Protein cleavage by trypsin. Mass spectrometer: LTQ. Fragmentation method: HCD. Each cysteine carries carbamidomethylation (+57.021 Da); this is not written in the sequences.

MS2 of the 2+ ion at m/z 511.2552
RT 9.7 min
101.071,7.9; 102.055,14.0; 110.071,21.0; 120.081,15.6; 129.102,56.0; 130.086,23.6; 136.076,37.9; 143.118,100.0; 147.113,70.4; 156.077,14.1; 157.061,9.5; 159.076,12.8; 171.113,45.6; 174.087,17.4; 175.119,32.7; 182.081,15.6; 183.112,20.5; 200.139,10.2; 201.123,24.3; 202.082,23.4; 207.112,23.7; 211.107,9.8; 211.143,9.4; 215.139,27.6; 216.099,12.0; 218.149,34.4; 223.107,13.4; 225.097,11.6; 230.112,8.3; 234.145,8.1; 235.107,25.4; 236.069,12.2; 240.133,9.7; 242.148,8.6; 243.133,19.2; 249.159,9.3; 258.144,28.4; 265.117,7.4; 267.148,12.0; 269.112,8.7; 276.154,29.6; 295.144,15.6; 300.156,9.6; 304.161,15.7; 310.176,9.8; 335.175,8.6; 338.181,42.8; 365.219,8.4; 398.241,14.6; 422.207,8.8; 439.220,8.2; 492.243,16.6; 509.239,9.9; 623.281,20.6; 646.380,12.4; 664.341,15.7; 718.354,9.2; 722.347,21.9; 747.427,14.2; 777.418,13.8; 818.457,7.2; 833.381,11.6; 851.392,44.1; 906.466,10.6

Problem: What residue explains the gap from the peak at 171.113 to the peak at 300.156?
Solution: The residue mass of glutamate (E) is 129.043, which matches the gap of 129.043.

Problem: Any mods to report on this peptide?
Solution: No reportable modification.

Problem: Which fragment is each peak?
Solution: 147.113: y1 +K; 335.175: y3 +GM; 422.207: y4 +S; 509.239: y5 +S; 623.281: y6 +N; 722.347: y7 +V; 851.392: y8 +E; 171.113: b2 +AV; 300.156: b3 +E; 129.102: y1-18; 130.086: y1-17; 833.381: y8-18; 143.118: a2; 102.055: immonium E

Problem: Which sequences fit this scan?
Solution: AVEVNSSGMK 99%

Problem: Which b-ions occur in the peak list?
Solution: b2 and b3.

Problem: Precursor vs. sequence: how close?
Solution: Since the calculated m/z is 511.2528, the error works out to +4.7 ppm.